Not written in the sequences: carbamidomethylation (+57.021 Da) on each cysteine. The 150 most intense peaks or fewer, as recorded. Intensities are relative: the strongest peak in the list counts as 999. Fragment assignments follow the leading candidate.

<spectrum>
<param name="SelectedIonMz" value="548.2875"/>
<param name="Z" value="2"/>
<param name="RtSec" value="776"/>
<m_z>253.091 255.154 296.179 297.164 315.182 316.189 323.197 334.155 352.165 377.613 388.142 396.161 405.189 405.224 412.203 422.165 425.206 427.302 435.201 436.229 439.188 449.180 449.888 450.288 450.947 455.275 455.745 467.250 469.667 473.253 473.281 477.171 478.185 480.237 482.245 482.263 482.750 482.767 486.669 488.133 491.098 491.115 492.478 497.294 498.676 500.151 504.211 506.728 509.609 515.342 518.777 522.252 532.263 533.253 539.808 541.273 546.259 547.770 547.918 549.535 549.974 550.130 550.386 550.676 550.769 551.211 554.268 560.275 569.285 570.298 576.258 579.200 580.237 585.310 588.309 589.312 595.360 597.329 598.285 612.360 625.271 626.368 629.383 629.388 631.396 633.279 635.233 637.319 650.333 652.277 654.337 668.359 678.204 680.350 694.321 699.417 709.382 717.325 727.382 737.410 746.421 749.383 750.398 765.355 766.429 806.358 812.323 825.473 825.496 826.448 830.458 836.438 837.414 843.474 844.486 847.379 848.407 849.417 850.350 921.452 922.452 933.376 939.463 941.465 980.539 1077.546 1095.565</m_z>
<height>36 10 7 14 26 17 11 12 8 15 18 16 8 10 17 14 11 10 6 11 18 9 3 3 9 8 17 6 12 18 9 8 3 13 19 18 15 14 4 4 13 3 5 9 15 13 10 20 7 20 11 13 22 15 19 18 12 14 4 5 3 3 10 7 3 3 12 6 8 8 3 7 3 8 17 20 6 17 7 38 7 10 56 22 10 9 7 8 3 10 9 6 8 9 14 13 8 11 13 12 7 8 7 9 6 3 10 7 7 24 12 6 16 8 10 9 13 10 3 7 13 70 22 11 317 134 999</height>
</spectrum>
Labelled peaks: y4+ = 515.34 | y5+ = 629.38 | y7+ = 843.47 | y8+ = 980.54 | b2+ = 253.09 | b3+ = 352.17 | b6+ = 652.28 | b7+ = 765.36 | b8+ = 921.45 | y5-NH3+ = 612.36 | y6-NH3+ = 727.38 | y7-H2O+ = 825.47 | y7-NH3+ = 826.45 | y8-NH3++ = 482.26 | b3-H2O+ = 334.16 | b4-H2O+ = 449.18 | b6-NH3+ = 635.23 | precursor+ = 1095.57 | NAIR internal = 455.28 | y8-NH3++ isotope = 482.77
Best hit: DHVDNAIRR (99%)
Modifications: none
Chemical formula: C44H74N18O15
Theoretical neutral mass: 1094.5581 Da
Explained intensity: 56%
Cleavages seen: 8 of 8
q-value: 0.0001
Source protein: PKHD-type hydroxylase CC_0027 (CC_0027, Q9AC39)
Observed mass: 1094.560 Da
Order not shown by the fragments: none

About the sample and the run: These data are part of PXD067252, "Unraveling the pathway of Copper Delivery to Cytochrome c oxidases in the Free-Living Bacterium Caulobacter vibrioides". Sample species: Caulobacter vibrioides NA1000. Sample details: strain: NA1000; material: whole cells. Digestion was done with trypsin. Measured on timsTOF Pro.